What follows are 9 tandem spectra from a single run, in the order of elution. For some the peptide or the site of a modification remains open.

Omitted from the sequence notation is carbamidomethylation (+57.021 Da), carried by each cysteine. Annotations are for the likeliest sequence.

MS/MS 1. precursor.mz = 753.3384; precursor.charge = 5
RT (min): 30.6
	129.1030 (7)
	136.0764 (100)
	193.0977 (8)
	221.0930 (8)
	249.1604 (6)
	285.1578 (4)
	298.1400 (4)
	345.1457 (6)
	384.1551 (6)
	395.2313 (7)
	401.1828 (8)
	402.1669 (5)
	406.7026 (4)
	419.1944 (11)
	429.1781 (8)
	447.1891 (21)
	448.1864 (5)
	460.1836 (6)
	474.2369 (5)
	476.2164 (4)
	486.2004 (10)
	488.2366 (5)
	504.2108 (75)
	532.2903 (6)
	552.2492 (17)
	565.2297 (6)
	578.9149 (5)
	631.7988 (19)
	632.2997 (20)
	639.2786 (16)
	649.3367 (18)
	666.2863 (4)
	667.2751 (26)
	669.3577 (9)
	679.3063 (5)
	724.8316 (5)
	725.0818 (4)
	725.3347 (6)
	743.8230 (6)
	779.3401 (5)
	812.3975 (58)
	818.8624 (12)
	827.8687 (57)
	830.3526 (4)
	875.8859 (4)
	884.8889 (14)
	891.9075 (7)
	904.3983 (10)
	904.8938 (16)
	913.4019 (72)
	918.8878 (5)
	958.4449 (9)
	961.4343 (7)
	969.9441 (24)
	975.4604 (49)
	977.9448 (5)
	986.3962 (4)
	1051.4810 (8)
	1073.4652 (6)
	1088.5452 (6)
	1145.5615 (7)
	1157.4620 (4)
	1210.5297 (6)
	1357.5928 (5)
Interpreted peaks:
395.2313: y3 +TFK
532.2903: y4 +H
669.3577: y5 +H
958.4449: y8 +SSD
1073.4652: y9 +D
1210.5297: y10 +H
1357.5928: y11 +F
679.3063: y11(2+)
743.8230: y12(2+) +E
779.3401: y13(2+) +A
827.8687: y14(2+) +P
552.2492: y14(3+)
884.8889: y15(2+) +N
913.4019: y16(2+) +G
969.9441: y17(2+) +L
1051.4810: y18(2+) +Y
129.1030: y1-H2O
818.8624: y14-H2O(2+)
875.8859: y15-H2O(2+)
904.8938: y16-NH3(2+)
961.4343: b7-NH3
904.3983: b14-NH3(2+)
193.0977: internal YG-CO
221.0930: internal YG
285.1578: internal LGN
298.1400: internal PAE
384.1551: internal YGY
136.0764: imm Y
Sequence: [Acetyl]-ISWEEYKQATYGYYLGNPAEFHDSSDHHTFK (very likely)

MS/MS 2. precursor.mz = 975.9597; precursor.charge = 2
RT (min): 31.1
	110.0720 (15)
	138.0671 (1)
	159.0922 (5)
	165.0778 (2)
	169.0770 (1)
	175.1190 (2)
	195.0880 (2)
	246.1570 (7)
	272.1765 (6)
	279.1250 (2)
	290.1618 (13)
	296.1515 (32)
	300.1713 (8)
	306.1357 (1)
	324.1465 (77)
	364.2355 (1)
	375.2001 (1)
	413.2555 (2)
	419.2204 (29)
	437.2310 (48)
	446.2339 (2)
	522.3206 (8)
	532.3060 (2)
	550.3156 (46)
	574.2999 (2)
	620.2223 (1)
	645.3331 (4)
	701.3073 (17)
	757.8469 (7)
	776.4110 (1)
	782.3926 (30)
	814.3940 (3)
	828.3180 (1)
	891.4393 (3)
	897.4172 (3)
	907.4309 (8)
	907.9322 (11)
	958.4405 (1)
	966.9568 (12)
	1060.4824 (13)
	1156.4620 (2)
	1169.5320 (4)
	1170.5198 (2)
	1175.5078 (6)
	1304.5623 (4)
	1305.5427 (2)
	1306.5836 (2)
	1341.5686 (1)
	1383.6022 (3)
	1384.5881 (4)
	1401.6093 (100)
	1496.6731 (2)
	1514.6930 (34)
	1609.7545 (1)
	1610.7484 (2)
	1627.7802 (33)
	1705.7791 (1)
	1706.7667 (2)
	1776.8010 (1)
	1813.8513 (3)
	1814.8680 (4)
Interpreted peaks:
175.1190: y1 +R
246.1570: y2 +A
375.2001: y3 +E
446.2339: y4 +A
574.2999: y5 +Q
645.3331: y6 +A
782.3926: y7 +H
897.4172: y8 +D
1060.4824: y9 +Y
1175.5078: y10 +D
1304.5623: y11 +Q[Deamidated]
1401.6093: y12 +P
701.3073: y12(2+)
1514.6930: y13 +L
757.8469: y13(2+)
1627.7802: y14 +I
814.3940: y14(2+)
1813.8513: y15 +W
907.4309: y15(2+)
324.1465: b2 +HW
437.2310: b3 +I
550.3156: b4 +L
776.4110: b6 +PQ[Deamidated]
891.4393: b7 +D
1169.5320: b9 +YD
1306.5836: b10 +H
1705.7791: b14
1776.8010: b15 +A
1383.6022: y12-H2O
1384.5881: y12-NH3
1496.6731: y13-H2O
1609.7545: y14-H2O
1610.7484: y14-NH3
306.1357: b2-H2O
419.2204: b3-H2O
532.3060: b4-H2O
296.1515: a2
522.3206: a4
966.9568: precursor-H2O(2+)
272.1765: internal WI-CO
300.1713: internal WI
413.2555: internal WIL
620.2223: internal PQ[Deamidated]DYD
110.0720: imm H
159.0922: imm W
907.9322: y15(2+) iso1
1814.8680: y15 iso1
Sequence: HWILPQ[Deamidated]DYDHAQAEAR (near certain)

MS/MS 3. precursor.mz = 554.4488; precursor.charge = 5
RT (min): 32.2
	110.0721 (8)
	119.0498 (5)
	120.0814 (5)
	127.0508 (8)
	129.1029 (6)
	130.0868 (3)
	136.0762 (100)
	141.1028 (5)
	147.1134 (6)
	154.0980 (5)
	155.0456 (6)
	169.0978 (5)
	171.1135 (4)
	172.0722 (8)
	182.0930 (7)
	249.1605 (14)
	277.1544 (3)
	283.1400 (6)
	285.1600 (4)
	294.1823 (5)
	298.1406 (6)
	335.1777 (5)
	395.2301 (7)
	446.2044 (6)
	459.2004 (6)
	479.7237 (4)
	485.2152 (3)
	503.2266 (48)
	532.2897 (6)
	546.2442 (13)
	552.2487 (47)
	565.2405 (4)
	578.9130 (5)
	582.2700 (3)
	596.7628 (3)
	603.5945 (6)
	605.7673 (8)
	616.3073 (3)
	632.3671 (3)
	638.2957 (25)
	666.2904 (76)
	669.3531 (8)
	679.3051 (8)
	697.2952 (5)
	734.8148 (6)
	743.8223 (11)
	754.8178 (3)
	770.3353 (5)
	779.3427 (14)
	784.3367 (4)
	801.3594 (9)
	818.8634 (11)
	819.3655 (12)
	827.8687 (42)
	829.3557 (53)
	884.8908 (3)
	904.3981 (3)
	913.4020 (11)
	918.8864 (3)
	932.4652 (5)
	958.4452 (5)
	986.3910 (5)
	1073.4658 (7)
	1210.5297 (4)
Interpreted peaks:
147.1134: y1 +K
294.1823: y2 +F
395.2301: y3 +T
532.2897: y4 +H
669.3531: y5 +H
335.1777: y5(2+)
958.4452: y8 +SSD
479.7237: y8(2+)
1073.4658: y9 +D
1210.5297: y10 +H
605.7673: y10(2+)
679.3051: y11(2+) +F
743.8223: y12(2+) +E
779.3427: y13(2+) +A
827.8687: y14(2+) +P
552.2487: y14(3+)
884.8908: y15(2+) +N
913.4020: y16(2+) +G
129.1029: y1-H2O
130.0868: y1-NH3
277.1544: y2-NH3
596.7628: y10-H2O(2+)
734.8148: y12-H2O(2+)
770.3353: y13-H2O(2+)
818.8634: y14-H2O(2+)
904.3981: y16-H2O(2+)
141.1028: internal PA-CO
169.0978: internal PA
171.1135: internal LG
172.0722: internal GN
283.1400: internal NPA
298.1406: internal PAE
485.2152: internal AEFH
582.2700: internal PAEFH
697.2952: internal PAEFHD
110.0721: imm H
120.0814: imm F
136.0762: imm Y
819.3655: y14-H2O(2+) iso1
Sequence: [Gln->pyro-Glu]-QATYGYYLGNPAEFHDSSDHHTFK (near certain)

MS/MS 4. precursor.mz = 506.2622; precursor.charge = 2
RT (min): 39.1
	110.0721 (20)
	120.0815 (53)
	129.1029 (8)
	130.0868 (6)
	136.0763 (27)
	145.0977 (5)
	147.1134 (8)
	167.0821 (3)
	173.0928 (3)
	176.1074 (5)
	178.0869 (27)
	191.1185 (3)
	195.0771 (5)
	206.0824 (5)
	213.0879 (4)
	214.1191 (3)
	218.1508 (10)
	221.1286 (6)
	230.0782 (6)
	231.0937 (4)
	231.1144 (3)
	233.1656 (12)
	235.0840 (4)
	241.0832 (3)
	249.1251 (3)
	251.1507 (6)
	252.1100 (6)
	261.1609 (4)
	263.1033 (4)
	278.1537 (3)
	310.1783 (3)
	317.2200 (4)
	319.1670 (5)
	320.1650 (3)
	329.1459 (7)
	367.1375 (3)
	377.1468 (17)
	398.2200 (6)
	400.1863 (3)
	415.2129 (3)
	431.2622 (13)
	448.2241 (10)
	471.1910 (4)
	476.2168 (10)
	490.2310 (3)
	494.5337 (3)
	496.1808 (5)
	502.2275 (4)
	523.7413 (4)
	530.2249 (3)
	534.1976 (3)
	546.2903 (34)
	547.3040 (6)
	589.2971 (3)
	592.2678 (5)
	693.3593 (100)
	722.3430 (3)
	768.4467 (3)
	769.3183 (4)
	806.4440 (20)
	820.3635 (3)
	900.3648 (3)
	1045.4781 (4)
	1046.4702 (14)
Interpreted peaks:
147.1134: y1 +K
218.1508: y2 +A
317.2200: y3 +V
431.2622: y4 +N
546.2903: y5 +D
693.3593: y6 +F
806.4440: y7 +I
206.0824: b1 +[Acetyl]-Y
319.1670: b2 +I
129.1029: y1-H2O
130.0868: y1-NH3
448.2241: b3-H2O
178.0869: a1
214.1191: internal NV
230.0782: internal DN
233.1656: internal IF-CO
261.1609: internal IF
263.1033: internal FD
329.1459: internal DNV
377.1468: internal FDN
400.1863: internal DNVA
476.2168: internal FDNV
490.2310: internal IFDN
120.0815: imm F
136.0763: imm Y
Sequence: [Acetyl]-YIFDNVAK (near certain)

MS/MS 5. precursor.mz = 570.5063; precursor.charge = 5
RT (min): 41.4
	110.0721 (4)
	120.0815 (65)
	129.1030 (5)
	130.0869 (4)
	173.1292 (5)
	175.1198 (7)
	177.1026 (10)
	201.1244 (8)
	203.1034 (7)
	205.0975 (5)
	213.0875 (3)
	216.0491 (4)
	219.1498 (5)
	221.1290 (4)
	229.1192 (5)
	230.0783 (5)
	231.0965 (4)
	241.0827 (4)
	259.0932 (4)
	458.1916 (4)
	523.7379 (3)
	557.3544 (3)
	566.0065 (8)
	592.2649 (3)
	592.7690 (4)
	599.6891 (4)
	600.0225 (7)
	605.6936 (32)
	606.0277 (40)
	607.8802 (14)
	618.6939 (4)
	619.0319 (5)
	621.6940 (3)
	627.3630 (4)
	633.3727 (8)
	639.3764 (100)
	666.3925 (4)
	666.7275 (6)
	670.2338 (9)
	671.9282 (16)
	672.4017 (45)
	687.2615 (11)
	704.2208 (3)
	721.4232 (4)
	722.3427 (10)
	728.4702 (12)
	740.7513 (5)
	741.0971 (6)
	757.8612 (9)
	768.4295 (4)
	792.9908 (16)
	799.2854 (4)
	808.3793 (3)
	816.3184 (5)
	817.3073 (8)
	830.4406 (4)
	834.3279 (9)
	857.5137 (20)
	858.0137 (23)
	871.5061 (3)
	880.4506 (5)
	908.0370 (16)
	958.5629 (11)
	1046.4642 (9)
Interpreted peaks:
175.1198: y1 +R
557.3544: y8(2+)
607.8802: y9(2+) +T
671.9282: y10(2+) +K
728.4702: y11(2+) +L
792.9908: y12(2+) +E
857.5137: y13(2+) +E
908.0370: y14(2+) +T
605.6936: y14(3+)
958.5629: y15(2+) +T
639.3764: y15(3+)
672.4017: y16(3+) +V
721.4232: y17(3+) +F
229.1192: b2 +ID
458.1916: b4 +ND
687.2615: b7 +GDG
834.3279: b8 +F
670.2338: b7-NH3
816.3184: b8-H2O
817.3073: b8-NH3
201.1244: a2
177.1026: internal GF-CO
203.1034: internal TT
205.0975: internal GF
213.0875: internal TE-H2O
230.0783: internal DN
231.0965: internal TE
241.0827: internal EE-H2O
259.0932: internal EE
120.0815: imm F
606.0277: y14(3+) iso1
858.0137: y13(2+) iso1
Sequence: IDNDGDGFVTTEELKTWIKRVQKR (near certain)

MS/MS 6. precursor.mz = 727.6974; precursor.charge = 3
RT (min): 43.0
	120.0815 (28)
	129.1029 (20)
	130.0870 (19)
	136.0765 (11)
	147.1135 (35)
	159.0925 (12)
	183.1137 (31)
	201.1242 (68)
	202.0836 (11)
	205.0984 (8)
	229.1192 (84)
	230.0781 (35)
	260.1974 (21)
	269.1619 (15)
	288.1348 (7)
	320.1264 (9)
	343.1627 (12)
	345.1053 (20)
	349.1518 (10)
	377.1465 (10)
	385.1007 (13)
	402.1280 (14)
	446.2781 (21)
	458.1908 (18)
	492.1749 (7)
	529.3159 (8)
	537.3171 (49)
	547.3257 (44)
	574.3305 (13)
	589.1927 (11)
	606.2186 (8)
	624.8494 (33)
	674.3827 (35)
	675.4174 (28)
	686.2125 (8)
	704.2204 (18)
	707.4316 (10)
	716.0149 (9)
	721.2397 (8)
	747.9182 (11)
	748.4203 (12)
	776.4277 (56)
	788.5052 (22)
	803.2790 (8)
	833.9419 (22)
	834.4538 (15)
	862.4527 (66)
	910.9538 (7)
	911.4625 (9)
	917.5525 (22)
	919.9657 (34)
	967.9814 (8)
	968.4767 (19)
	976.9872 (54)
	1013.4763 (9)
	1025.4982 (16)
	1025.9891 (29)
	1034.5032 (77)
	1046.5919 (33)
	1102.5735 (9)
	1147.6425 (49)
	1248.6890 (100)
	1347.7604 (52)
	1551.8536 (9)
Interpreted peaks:
147.1135: y1 +K
260.1974: y2 +I
446.2781: y3 +W
547.3257: y4 +T
675.4174: y5 +K
788.5052: y6 +L
917.5525: y7 +E
1046.5919: y8 +E
1147.6425: y9 +T
1248.6890: y10 +T
624.8494: y10(2+)
1347.7604: y11 +V
674.3827: y11(2+)
747.9182: y12(2+) +F
1551.8536: y13 +G
776.4277: y13(2+)
833.9419: y14(2+) +D
862.4527: y15(2+) +G
919.9657: y16(2+) +D
976.9872: y17(2+) +N
1034.5032: y18(2+) +D
229.1192: b2 +ID
343.1627: b3 +N
458.1908: b4 +D
129.1029: y1-H2O
130.0870: y1-NH3
529.3159: y4-H2O
910.9538: y16-H2O(2+)
967.9814: y17-H2O(2+)
968.4767: y17-NH3(2+)
1025.4982: y18-H2O(2+)
1025.9891: y18-NH3(2+)
201.1242: a2
202.0836: internal DN-CO
205.0984: internal GF
230.0781: internal DN
288.1348: internal TW
320.1264: internal DGF
345.1053: internal DND
377.1465: internal GDGF
402.1280: internal DNDG
120.0815: imm F
159.0925: imm W
748.4203: y12(2+) iso1
911.4625: y16-H2O(2+) iso1
Sequence: IDNDGDGFVTTEELKTWIK (near certain)

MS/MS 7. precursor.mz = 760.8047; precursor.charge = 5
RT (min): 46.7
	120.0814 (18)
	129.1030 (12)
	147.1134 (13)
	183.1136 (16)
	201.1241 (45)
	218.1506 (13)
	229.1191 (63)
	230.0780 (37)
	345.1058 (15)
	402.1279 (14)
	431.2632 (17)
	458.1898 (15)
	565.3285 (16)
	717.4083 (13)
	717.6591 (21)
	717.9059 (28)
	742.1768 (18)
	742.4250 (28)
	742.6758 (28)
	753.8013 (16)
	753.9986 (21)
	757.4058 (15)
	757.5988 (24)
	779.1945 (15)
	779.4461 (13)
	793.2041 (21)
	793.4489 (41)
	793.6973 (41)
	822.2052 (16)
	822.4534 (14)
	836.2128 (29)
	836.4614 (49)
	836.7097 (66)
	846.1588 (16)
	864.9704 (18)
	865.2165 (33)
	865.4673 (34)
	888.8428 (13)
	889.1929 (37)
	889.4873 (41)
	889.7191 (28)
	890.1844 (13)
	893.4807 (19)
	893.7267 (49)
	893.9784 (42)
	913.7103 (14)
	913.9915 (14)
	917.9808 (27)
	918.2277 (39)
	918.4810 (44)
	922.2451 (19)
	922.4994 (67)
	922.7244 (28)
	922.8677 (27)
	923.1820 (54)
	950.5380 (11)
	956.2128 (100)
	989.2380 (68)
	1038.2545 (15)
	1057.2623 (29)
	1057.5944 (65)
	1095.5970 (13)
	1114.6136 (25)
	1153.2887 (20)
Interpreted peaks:
147.1134: y1 +K
218.1506: y2 +A
431.2632: y4 +NV
888.8428: y21(3+)
956.2128: y23(3+) +TT
989.2380: y24(3+) +V
1038.2545: y25(3+) +F
1057.2623: y26(3+) +G
1095.5970: y27(3+) +D
1114.6136: y28(3+) +G
229.1191: b2 +ID
458.1898: b4 +ND
129.1030: y1-H2O
201.1241: a2
230.0780: internal GDG
345.1058: internal DND
402.1279: internal DNDG
120.0814: imm F
1057.5944: y26(3+) iso1
Sequence: IDNDGDGFVTTEELKTWIKRVQKRYIFDNVAK at M+1 (very likely)

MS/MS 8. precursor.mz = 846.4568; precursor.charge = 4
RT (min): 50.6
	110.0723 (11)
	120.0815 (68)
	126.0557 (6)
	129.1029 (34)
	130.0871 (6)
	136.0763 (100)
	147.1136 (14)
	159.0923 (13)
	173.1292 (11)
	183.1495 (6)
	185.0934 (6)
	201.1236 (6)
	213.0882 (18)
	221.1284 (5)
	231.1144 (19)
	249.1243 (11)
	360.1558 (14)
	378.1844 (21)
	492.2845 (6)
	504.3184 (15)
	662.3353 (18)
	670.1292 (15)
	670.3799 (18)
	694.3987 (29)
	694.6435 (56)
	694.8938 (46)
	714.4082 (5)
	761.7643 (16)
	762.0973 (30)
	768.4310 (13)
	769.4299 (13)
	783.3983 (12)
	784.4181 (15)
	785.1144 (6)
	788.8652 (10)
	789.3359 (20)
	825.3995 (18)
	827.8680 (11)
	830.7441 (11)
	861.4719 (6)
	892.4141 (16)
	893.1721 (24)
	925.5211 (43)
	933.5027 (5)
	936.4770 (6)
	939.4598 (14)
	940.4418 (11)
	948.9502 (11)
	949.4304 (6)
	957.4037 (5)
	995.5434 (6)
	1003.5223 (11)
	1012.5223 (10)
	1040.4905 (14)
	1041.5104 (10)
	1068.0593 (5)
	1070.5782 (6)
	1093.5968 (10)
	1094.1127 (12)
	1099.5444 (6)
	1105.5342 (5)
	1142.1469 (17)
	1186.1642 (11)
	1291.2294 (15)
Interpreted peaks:
147.1136: y1 +K
504.3184: y4 +PLF
995.5434: y18(2+)
1093.5968: y20(2+) +PV
1142.1469: y21(2+) +P
761.7643: y21(3+)
893.1721: y25(3+)
925.5211: y26(3+) +P
249.1243: b2 +FT
1012.5223: b9
1099.5444: b10 +S
129.1029: y1-H2O
130.0871: y1-NH3
231.1144: b2-H2O
378.1844: b3-H2O
221.1284: a2
360.1558: internal FPD
492.2845: internal PPPLS
110.0723: imm H
120.0815: imm F
136.0763: imm Y
762.0973: y21(3+) iso1
Sequence: FTFPDPPPLSPPVLGLHGVTFGYQGQKPLFK at M+1 (likely); alternatively FTFPDPPPLSPPVLGLHGVTFGYQGQ[Deamidated]KPLFK (long shot); alternatively FTFPDPPPLSPPVLGLHGVTFGYQ[Deamidated]GQKPLFK (long shot)

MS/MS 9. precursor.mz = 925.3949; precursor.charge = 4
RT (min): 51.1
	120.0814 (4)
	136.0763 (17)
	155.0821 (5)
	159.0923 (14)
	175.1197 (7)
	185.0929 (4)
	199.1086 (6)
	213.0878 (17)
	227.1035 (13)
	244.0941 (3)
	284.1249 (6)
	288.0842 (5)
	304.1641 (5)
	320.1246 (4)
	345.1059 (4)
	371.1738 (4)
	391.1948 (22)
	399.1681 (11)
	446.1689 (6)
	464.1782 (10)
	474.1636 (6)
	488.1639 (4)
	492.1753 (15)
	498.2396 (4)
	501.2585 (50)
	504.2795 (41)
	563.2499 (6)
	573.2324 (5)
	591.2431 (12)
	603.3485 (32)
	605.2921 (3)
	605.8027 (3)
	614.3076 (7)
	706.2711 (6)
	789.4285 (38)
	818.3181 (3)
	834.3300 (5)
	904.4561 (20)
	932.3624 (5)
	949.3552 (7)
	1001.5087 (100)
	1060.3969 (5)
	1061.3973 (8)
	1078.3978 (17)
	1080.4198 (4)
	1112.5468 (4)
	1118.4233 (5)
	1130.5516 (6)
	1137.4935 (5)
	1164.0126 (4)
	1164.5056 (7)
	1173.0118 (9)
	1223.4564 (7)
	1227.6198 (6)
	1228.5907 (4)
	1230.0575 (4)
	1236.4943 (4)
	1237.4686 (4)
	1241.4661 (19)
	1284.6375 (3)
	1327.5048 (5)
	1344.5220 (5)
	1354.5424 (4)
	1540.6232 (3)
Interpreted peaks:
175.1197: y1 +R
304.1641: y2 +E
391.1948: y3 +S
504.2795: y4 +L
603.3485: y5 +V
789.4285: y6 +W
904.4561: y7 +D
1001.5087: y8 +P
501.2585: y8(2+)
1130.5516: y9 +E
614.3076: y10(2+) +P
1284.6375: y11 +G
1137.4935: y19(2+)
1173.0118: y20(2+) +A
288.0842: b3 +N[Deamidated]GD
345.1059: b4 +G
492.1753: b5 +F
591.2431: b6 +V
706.2711: b7 +D
834.3300: b8 +Q
949.3552: b9 +D
1078.3978: b10 +E
1241.4661: b11 +Y
1354.5424: b12 +I
1540.6232: b14 +AD
1236.4943: b22(2+)
1112.5468: y9-H2O
1164.0126: y20-H2O(2+)
1164.5056: y20-NH3(2+)
474.1636: b5-H2O
573.2324: b6-H2O
1060.3969: b10-H2O
1223.4564: b11-H2O
464.1782: a5
563.2499: a6
155.0821: internal GP
185.0929: internal PD-CO
199.1086: internal PE-CO
213.0878: internal PD
227.1035: internal PE
244.0941: internal DQ
284.1249: internal GPE
320.1246: internal DGF
399.1681: internal PDW
488.1639: internal DQDE
498.2396: internal PDWV
120.0814: imm F
136.0763: imm Y
159.0923: imm W
Sequence: N[Deamidated]GDGFVDQDEYIADMFSHEENGPEPDWVLSER (near certain)

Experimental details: Sample origin: Homo sapiens. The proteins underwent trypsin digestion. The experiment used HCD for fragmentation.